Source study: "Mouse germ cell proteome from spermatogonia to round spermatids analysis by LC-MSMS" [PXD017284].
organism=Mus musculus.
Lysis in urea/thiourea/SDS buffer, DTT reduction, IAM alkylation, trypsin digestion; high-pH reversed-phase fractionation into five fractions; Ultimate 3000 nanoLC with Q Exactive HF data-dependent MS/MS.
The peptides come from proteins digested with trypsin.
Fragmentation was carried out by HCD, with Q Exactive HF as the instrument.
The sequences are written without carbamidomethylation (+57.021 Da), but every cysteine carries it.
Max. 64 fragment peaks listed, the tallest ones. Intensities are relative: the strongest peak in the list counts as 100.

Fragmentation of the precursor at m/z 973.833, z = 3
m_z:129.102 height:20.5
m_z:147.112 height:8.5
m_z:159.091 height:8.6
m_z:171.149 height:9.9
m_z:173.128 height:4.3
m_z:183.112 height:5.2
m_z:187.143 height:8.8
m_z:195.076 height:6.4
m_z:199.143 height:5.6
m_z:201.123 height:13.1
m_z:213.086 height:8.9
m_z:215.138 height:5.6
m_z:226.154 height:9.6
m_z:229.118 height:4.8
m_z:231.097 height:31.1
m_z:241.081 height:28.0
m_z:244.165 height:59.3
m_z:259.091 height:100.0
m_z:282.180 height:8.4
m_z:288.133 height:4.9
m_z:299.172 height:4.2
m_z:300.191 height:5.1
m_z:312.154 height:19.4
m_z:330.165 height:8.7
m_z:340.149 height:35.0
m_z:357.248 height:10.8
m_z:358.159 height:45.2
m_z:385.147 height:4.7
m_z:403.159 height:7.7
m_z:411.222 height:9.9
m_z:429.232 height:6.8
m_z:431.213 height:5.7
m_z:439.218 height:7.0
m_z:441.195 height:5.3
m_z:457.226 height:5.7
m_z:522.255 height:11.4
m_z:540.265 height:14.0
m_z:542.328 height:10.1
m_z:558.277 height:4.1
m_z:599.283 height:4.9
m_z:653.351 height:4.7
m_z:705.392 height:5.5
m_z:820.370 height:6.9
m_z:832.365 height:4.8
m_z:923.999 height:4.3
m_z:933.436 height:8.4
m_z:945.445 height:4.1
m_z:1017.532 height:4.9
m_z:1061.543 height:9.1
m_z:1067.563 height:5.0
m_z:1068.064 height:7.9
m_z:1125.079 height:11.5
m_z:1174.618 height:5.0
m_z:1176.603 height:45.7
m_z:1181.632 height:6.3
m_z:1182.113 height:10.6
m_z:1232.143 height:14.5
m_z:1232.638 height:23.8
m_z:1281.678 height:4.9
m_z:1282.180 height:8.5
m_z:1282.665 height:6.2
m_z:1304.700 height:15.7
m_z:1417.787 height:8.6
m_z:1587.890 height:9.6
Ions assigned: 147.112 -> y1; 244.165 -> y2; 357.248 -> y3; 542.328 -> y5; 705.392 -> y6; 1176.603 -> y10; 1304.700 -> y11; 1417.787 -> y12; 1587.890 -> y14; 923.999 -> y16^2+; 1067.563 -> y18^2+; 1125.079 -> y19^2+; 1181.632 -> y20^2+; 1232.143 -> y21^2+; 1281.678 -> y22^2+; 259.091 -> b2; 358.159 -> b3; 457.226 -> b4; 558.277 -> b5; 129.102 -> y1-H2O; 226.154 -> y2-H2O; 1061.543 -> y9-H2O; 241.081 -> b2-H2O; 340.149 -> b3-H2O; 439.218 -> b4-H2O; 540.265 -> b5-H2O; 653.351 -> b6-H2O; 231.097 -> a2; 330.165 -> a3; 429.232 -> a4; 171.149 -> internal VV-CO; 173.128 -> internal VT-CO; 183.112 -> internal VT-H2O; 187.143 -> internal TI-CO; 199.143 -> internal VV; 201.123 -> internal VT; 215.138 -> internal TI; 229.118 -> internal EV; 282.180 -> internal VVT-H2O; 288.133 -> internal TW; 299.172 -> internal QGL; 300.191 -> internal VVT; 385.147 -> internal DTW-H2O; 403.159 -> internal DTW; 431.213 -> internal TIDT; 159.091 -> Imm-W; 1068.064 -> y18^2+ isotope; 1232.638 -> y21^2+ isotope; 1282.180 -> y22^2+ isotope
Best candidate: EEVVTIDTWMQGLLKPTCLYGQLPK
Match probability: 99%
Competing matches: -
Mods: only the fixed ones
Explained intensity: 86%
Precursor neutral mass: 2918.477 Da
Residues the ladder does not order: T8-W9, M10-Q11, G12-L13, P16-L19, G21-Q22